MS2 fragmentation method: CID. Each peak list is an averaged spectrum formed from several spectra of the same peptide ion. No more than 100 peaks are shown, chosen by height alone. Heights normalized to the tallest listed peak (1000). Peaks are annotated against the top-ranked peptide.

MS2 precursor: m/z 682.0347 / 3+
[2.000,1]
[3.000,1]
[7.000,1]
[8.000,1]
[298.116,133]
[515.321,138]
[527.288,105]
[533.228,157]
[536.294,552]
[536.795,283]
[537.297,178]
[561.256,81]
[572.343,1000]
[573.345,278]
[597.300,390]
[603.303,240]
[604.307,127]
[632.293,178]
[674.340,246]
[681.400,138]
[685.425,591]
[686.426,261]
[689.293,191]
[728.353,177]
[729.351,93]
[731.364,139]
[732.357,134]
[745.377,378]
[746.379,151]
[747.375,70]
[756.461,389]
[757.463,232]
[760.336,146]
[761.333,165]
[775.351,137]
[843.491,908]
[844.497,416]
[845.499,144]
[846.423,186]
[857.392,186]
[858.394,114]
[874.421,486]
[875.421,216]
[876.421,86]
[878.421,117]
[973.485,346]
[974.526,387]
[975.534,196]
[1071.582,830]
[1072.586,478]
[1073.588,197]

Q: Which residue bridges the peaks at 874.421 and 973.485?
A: Taking the difference yields 99.064, in agreement with valine (V), residue mass 99.068.

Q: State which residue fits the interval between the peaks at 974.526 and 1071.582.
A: The two peaks differ by 97.056; this matches proline (P), residue mass 97.053.

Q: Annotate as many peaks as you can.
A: [(515.32, "y4"), (572.34, "y5 +G"), (685.43, "y6 +I"), (756.46, "y7 +A"), (843.49, "y8 +S"), (974.53, "y9 +M"), (1071.58, "y10 +P"), (536.29, "y10++"), (603.30, "b5"), (674.34, "b6 +A"), (745.38, "b7 +A"), (874.42, "b8 +E"), (973.49, "b9 +V"), (527.29, "y10-H2O++"), (728.35, "b7-NH3"), (857.39, "b8-NH3"), (846.42, "a8"), (536.80, "y10++ isotope"), (537.30, "y10++ 2nd isotope"), (573.35, "y5 isotope"), (604.31, "b5 isotope"), (686.43, "y6 isotope"), (729.35, "b7-NH3 isotope"), (746.38, "b7 isotope"), (747.38, "b7 2nd isotope"), (757.46, "y7 isotope"), (844.50, "y8 isotope"), (845.50, "y8 2nd isotope"), (858.39, "b8-NH3 isotope"), (875.42, "b8 isotope"), (876.42, "b8 2nd isotope"), (975.53, "y9 isotope"), (1072.59, "y10 isotope"), (1073.59, "y10 2nd isotope")]

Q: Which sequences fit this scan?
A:
* VEINFAAEVPMSAIGQVIR - 99%

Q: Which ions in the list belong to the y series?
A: y4, y5, y6, y7, y8, y9 and y10.

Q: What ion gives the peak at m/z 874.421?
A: Ion b8 is the peak at m/z 874.421: the first 8 residues (VEINFAAE), charge 1+.

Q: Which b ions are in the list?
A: b5, b6, b7, b8 and b9.

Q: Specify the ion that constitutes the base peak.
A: m/z: 572.343 | Ion: y5 | Description: the last 5 residues (GQVIR), charge 1+